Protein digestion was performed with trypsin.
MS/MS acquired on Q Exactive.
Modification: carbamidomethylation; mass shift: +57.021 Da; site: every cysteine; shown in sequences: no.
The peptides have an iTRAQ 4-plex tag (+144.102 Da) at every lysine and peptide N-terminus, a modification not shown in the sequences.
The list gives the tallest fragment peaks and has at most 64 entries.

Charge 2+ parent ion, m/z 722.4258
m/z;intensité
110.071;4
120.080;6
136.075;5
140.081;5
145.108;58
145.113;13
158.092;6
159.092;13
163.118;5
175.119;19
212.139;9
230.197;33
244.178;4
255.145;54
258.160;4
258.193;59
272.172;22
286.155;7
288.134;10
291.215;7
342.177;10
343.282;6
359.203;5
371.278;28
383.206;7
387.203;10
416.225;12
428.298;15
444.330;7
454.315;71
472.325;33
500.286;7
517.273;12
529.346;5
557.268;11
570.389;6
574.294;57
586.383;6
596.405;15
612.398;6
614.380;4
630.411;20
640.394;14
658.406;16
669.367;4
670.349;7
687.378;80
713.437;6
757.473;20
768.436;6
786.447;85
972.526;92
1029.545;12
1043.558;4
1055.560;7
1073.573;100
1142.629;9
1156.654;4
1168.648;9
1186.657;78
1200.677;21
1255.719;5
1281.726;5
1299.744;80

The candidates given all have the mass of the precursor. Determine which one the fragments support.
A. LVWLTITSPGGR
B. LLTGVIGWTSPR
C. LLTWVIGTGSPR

C, which is LLTWVIGTGSPR. Count of matched b and y ions: 6 for A, 10 for B and 16 for C.

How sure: very high
Assignments:
y1: 175.12
y2: 272.17
y3: 359.20
y4: 416.23
y5: 517.27
y6: 574.29
y7: 687.38
y8: 786.45
y9: 972.53
y10: 1073.57
y11: 1186.66
b1: 258.19
b2: 371.28
b3: 472.33
b4: 658.41
b5: 757.47
y1-NH3: 158.09
y2-NH3: 255.15
y3-NH3: 342.18
y6-NH3: 557.27
y7-H2O: 669.37
y7-NH3: 670.35
y8-H2O: 768.44
y10-H2O: 1055.56
y11-H2O: 1168.65
b3-H2O: 454.32
b4-H2O: 640.39
a1: 230.20
a2: 343.28
a3: 444.33
a4: 630.41
int WV-CO: 258.16
int WV: 286.16
int TW: 288.13
int TWV: 387.20
int LTWV: 500.29
imm(W): 159.09
intact tag: 145.11